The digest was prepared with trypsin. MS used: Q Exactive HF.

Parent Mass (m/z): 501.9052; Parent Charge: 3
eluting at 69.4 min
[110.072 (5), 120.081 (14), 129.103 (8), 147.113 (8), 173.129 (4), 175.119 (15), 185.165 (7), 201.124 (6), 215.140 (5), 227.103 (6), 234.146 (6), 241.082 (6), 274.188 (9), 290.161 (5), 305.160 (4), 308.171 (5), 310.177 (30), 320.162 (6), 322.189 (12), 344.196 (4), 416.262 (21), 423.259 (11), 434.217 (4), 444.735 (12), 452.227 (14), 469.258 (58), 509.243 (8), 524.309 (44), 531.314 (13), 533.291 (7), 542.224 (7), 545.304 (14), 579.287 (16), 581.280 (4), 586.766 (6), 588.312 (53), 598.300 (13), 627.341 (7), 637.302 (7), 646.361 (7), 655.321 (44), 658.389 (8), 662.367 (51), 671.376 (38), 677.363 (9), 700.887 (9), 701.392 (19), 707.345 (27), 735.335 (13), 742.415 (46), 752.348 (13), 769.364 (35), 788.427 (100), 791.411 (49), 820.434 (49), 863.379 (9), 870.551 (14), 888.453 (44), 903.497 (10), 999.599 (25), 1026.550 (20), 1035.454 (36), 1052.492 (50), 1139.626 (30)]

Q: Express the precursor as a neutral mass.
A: The expression (m/z − 1.00728) × 3 evaluates to 1502.694 Da.

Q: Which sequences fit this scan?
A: GSGLHGPENGEFFR
Confidence in the match: 99%

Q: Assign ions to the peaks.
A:
110.072  imm H
120.081  imm F
175.119  y1
305.160  y2-NH3
308.171  internal GLH
322.189  y2
434.217  b5-H2O
452.227  b5
469.258  y3
509.243  b6
581.280  y4-NH3
586.766  y10-NH3(2+)
598.300  y4
655.321  y5
707.345  a8
735.335  b8
769.364  y6
1035.454  b11
1052.492  y9
Apparently also in the isolation window: EEAFTIYK (2+, m/z 500.76): y1 147.113, y2 310.177, y3 423.259, y4 524.309, y5 671.376, y6 742.415